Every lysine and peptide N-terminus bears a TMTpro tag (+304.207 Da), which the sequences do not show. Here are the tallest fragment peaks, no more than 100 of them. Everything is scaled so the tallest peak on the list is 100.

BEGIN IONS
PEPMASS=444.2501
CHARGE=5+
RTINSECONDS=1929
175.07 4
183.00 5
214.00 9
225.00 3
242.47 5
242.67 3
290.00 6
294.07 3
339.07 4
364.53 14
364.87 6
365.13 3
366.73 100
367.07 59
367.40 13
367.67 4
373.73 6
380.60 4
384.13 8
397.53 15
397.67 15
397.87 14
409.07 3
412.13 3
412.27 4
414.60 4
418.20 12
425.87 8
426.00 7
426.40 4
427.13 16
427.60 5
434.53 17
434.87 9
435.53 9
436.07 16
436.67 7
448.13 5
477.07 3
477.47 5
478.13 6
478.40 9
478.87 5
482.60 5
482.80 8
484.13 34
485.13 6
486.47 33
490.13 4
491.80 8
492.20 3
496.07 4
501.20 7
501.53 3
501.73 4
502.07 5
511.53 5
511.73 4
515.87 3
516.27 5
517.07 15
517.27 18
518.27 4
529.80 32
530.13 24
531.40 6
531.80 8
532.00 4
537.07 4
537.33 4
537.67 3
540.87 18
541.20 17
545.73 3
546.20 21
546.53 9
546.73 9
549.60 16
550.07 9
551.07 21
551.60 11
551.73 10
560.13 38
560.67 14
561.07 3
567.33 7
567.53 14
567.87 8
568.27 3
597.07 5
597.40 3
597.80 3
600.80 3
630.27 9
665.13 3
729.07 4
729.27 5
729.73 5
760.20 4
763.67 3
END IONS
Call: IVIHQSHPLQYIGHDR
Chance of being right: 0.99
Chemical formula: C94[13C]7H158N28[15N]2O26
Calculated monoisotopic mass: 2216.2139 Da
Share of listed intensity explained: 36%
Backbone bonds with an ion: 9 of 15
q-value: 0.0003
Source protein: Polycomb group RING finger protein 3 (PCGF3, Q3KNV8)
Protein positions: 57-72
Precursor neutral mass: 2216.214 Da
Order not shown by the fragments: Q5-H7, P8-Q10, Y11-I12, H14-D15
Assignments: [(175.07, "y1"), (214.00, "y3++"), (366.73, "y9+++"), (384.13, "b4++"), (418.20, "b1"), (427.13, "y3"), (484.13, "y4"), (485.13, "y4 13C"), (486.47, "b10+++"), (517.27, "b2"), (518.27, "b2 13C"), (529.80, "y13+++"), (540.87, "y9-H2O++ or b11+++"), (549.60, "y9++"), (560.13, "b7++"), (630.27, "b3"), (760.20, "y6")]

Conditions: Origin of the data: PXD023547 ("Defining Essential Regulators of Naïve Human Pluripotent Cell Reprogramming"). This one is from Homo sapiens. Conditions of this sample: material: pluripotent stem cell chromatin; extract: anti-PCGF3+5 chromatin immunoprecipitation (RIME). For digestion, trypsin was used. Instrument: Orbitrap Fusion Lumos; fragmentation: CID. MS2 resolution: low (0.5 m/z tolerance).